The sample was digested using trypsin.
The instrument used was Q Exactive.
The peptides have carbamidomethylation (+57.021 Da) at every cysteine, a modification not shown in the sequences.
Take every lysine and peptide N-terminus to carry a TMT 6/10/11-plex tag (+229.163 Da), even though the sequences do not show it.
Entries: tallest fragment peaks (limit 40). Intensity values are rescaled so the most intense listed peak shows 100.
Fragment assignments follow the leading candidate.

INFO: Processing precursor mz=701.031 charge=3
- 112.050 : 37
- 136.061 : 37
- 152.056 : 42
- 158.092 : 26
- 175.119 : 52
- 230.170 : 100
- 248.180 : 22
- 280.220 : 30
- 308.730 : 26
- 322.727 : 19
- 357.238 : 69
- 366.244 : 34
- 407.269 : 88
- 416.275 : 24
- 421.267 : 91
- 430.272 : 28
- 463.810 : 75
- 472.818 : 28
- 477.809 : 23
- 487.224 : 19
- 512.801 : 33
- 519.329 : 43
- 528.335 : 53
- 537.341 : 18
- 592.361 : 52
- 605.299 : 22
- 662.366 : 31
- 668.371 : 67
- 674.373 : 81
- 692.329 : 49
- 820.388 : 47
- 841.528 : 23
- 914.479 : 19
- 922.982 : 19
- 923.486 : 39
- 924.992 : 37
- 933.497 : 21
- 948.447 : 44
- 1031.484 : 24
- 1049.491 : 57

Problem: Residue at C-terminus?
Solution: R, that is, arginine.

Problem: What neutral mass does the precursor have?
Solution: 2100.071 Da. Working: subtract the proton mass 1.00728 from the m/z, then multiply by 3.

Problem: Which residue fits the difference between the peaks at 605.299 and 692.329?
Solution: gap=87.030; residue=serine (S); residue mass=87.032

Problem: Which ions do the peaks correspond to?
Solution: y1 +R (175.119) | y5 (605.299) | y6 +S (692.329) | y7 +Q (820.388) | y8 +Q (948.447) | y9 +T (1049.491) | b2(2+) +KG (322.727) | y1-NH3 (158.092) | y4-NH3 (487.224) | y9-H2O (1031.484) | b3-H3PO4(2+) (357.238) | b4-H3PO4 (841.528) | b4-H3PO4(2+) (421.267) | b5-H3PO4(2+) (477.809) | b6-H3PO4(2+) (528.335) | b7-H3PO4(2+) (592.361) | prec-H3PO4(3+) (668.371) | cleaved tag (230.170)

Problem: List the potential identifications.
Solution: KGS[+79.9663]QITQQSTNQSR
Posterior probability: 98%

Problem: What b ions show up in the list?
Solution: b2.